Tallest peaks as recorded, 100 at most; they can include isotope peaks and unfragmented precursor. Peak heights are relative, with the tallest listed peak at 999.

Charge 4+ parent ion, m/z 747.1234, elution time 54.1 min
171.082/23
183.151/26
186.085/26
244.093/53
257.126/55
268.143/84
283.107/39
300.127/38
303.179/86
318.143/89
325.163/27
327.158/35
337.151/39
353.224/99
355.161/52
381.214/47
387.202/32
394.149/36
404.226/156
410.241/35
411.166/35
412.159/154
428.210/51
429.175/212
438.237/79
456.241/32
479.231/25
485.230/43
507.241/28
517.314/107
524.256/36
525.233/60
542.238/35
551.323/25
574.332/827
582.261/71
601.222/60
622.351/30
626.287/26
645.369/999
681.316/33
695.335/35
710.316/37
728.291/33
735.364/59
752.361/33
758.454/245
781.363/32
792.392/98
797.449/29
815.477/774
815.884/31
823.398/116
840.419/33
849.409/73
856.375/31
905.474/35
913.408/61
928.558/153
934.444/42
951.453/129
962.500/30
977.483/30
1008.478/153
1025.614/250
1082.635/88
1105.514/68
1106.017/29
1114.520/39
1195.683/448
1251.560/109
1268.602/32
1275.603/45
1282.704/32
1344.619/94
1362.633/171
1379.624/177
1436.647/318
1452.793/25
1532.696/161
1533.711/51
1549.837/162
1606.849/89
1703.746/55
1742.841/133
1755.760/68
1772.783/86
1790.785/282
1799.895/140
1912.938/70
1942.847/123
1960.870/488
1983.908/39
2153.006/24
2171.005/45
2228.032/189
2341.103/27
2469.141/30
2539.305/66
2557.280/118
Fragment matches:
303.179	y3 +GAR
404.226	y4 +T
517.314	y5 +L
574.332	y6 +G
645.369	y7 +A
758.454	y8 +I
815.477	y9 +G
928.558	y10 +L
1025.614	y11 +P
1082.635	y12 +G
1195.683	y13 +P(ox)
1282.704	y14 +S
1452.793	y16 +P(ox)G
1549.837	y17 +P
1606.849	y18 +G
2557.280	y28
244.093	b3 +GDA
429.175	b5 +GQ
728.291	b8 +P(ox)GE
856.375	b9 +K
913.408	b10 +G
1251.560	b14
626.287	b14 2+
1379.624	b15 +Q
1436.647	b16 +G
1703.746	b19 +PP(ox)G
1790.785	b20 +S
1960.870	b22 +P(ox)G
2171.005	b24 +PL
2228.032	b25 +G
1114.520	b25 2+
2341.103	b26 +I
2469.141	b28 +AG
387.202	y4-NH3
2539.305	y28-H2O
283.107	b4-H2O
411.166	b5-H2O
582.261	b13-NH3 2+
681.316	b15-H2O 2+
710.316	b16-NH3 2+
1772.783	b20-H2O
1942.847	b22-H2O
2153.006	b24-H2O
1105.514	b25-H2O 2+
257.126	internal AGQ
355.161	internal PP(ox)GS
381.214	internal P(ox)GPL
438.237	internal P(ox)GPLG
525.233	internal PP(ox)GSP(ox)G
551.323	internal P(ox)GPLGI
1106.017	b25-H2O 2+ M+1
Candidate: GDAGQP(ox)GEKGPP(ox)GAQGPP(ox)GSP(ox)GPLGIAGLTGAR (0.65)
Neutral mass: 2984.464 Da

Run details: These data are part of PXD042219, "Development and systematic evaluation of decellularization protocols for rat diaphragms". Organism: Rattus norvegicus. The digest was prepared with trypsin. The mass spectrometer was impact II.